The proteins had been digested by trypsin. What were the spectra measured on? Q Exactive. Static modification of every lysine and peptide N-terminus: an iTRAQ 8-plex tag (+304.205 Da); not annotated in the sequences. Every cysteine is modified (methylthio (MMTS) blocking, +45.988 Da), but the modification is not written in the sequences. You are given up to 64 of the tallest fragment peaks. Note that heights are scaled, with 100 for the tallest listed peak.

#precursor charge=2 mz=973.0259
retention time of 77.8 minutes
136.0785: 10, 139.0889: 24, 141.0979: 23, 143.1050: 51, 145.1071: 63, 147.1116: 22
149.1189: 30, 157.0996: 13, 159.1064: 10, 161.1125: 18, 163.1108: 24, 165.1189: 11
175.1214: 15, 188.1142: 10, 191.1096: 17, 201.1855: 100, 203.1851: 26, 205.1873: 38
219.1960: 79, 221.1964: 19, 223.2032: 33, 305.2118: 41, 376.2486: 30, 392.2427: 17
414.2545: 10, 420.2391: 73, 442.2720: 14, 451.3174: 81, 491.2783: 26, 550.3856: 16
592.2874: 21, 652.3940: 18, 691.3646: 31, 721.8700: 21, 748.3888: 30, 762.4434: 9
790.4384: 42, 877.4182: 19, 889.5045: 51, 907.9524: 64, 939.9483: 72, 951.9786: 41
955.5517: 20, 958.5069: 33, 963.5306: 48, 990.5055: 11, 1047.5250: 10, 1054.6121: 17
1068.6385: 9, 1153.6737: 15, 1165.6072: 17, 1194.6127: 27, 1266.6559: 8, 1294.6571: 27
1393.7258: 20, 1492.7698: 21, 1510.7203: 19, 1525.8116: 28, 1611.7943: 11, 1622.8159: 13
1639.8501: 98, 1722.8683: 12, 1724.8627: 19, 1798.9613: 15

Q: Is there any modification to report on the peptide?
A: Yes. The peptide carries the following: deamidation on N1.

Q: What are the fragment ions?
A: 451.3174 (y(1)); 420.2391 (b(1)); 305.2118 (tag ion); 1525.8116 (y(12)); 592.2874 (b(3)); 955.5517 (y(6)); 877.4182 (b(6)); 652.3940 (y(3)); 392.2427 (a(1)); 990.5055 (b(7)); 1047.5250 (b(8)); 1068.6385 (y(7))

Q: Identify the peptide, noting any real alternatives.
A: {"N[+0.9840]GDGVEIGFVSNK": "firm, 99%"}

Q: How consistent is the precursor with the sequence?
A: Theoretical m/z = 973.0280, thus error = -2.1 ppm.

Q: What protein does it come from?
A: Uncharacterized protein (LLUT_LOCUS19806, A0AAV1XAY2, Lupinus luteus), residues 419 to 431.

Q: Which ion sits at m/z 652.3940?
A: The identity of the m/z 652.3940 peak is y(3): the last 3 residues (SNK), charge 1+.